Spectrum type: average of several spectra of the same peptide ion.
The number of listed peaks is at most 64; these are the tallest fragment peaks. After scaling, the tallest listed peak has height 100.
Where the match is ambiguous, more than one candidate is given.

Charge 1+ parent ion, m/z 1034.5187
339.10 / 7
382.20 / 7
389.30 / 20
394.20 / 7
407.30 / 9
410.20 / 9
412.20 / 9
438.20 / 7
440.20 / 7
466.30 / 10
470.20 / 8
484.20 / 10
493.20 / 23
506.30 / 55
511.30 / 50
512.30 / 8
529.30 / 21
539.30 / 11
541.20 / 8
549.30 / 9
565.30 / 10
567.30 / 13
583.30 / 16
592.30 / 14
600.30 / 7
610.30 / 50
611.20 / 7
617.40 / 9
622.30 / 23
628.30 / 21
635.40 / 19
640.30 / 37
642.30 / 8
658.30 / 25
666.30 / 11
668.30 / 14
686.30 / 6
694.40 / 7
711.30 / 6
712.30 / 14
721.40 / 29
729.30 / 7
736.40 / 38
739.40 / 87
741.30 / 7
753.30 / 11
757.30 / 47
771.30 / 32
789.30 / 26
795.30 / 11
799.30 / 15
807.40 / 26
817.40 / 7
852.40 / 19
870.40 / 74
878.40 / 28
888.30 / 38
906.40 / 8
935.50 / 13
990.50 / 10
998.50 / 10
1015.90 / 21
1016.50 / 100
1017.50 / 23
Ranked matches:
1. VGAATEVEMK, 0.99
Elemental formula: C43H75N11O16S
Monoisotopic mass: 1033.5114 Da
Cleavages seen: 9 of 9
Protein's organism: Escherichia coli
Annotated peaks:
382.20,b5-H2O
407.30,y3
506.30,y4
511.30,b6-H2O
512.30,b6-H2O iso1
529.30,b6
610.30,b7-H2O
611.20,b7-H2O iso1
617.40,y5-H2O
628.30,b7
635.40,y5
736.40,y6
739.40,b8-H2O
757.30,b8
807.40,y7
870.40,b9-H2O
878.40,y8
888.30,b9
935.50,y9
1016.50,precursor-H2O

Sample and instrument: Organism of origin: Escherichia coli. These are CID spectra. Fragment tolerance: 0.5 m/z.